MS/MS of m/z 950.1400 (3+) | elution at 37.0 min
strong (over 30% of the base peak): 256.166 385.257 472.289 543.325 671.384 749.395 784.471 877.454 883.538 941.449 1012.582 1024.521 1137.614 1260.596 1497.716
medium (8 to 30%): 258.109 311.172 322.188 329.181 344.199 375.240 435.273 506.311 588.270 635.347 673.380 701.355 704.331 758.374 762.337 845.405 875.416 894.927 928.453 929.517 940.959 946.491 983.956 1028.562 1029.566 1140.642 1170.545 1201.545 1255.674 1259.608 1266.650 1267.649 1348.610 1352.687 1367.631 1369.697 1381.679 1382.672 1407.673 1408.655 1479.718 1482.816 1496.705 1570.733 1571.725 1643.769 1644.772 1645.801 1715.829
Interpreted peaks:
385.257,y_3
472.289,y_4
543.325,y_5
671.384,y_6
784.471,y_7
883.538,y_8
1012.582,y_9
1140.642,y_10
1255.674,y_11
1369.697,y_12
344.199,b_3
588.270,b_5
701.355,b_6
758.374,b_7
845.405,b_8
1479.718,b_14
1352.687,y_12-NH3
928.453,b_9-H2O
1201.545,b_12-H2O
1348.610,b_13-H2O
258.109,int(QE)
Top hit: MLVEDLGSTN[+0.9840]GTFLNDQEVLQASPLR
Posterior probability: 90%
Mods: deamidation on N10; Calculated mass: 2847.3960 Da; Share of listed intensity explained: 42%; Cleavages seen: 15 of 25; Precursor neutral mass: 2847.398 Da; Order not fixed by the main ion series: M1-V3, E4-D5, T9-L14, P24-R26

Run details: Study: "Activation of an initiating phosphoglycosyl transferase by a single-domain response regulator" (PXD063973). The biological source of the sample is Myxococcus xanthus DK 1622. The proteins underwent trypsin digestion. The peptide ions were fragmented by HCD; the mass spectrometer was Orbitrap Exploris 480.